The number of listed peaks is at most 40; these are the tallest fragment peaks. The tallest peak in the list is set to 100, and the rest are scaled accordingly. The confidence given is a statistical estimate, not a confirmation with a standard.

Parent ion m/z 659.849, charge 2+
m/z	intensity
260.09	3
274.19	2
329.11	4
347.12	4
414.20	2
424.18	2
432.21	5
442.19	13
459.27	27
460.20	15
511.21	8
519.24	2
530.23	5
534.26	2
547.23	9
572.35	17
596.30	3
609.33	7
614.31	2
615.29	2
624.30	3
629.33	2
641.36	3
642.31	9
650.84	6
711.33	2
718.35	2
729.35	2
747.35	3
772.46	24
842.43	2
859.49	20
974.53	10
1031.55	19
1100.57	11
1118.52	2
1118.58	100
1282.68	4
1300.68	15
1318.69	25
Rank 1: TVSGDSISLGQVR, probability 0.99
Modifications: none
Theoretical neutral mass: 1317.6888 Da
Share of listed intensity explained: 84%
Bond coverage: 9 of 12
From protein: Membrane alanine aminopeptidase (CCNA_01202, A0A0H3C5Y0)
Measured neutral mass: 1317.683 Da
Peptide ends: one end was not made by the enzyme
What each peak is: 274.19 is y2+ +VR; 459.27 is y4+ +GQ; 572.35 is y5+ +L; 772.46 is y7+ +IS; 859.49 is y8+ +S; 974.53 is y9+ +D; 1031.55 is y10+ +G; 1118.58 is y11+ +S; 609.33 is y12++ +V; 460.20 is b5+; 547.23 is b6+ +S; 747.35 is b8+ +IS; 1100.57 is y11-H2O+; 442.19 is b5-H2O+; 642.31 is b7-H2O+; 842.43 is b9-H2O+; 432.21 is a5+; 519.24 is a6+; 650.84 is precursor-H2O++; 1318.69 is precursor+; 260.09 is int SGD; 347.12 is int SGDS

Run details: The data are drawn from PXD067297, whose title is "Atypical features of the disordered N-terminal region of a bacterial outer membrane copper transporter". Source organism: Caulobacter vibrioides NA1000. Experimental condition: strain: NA1000; medium: PYE. The sample was digested using trypsin. Spectra from timsTOF Pro.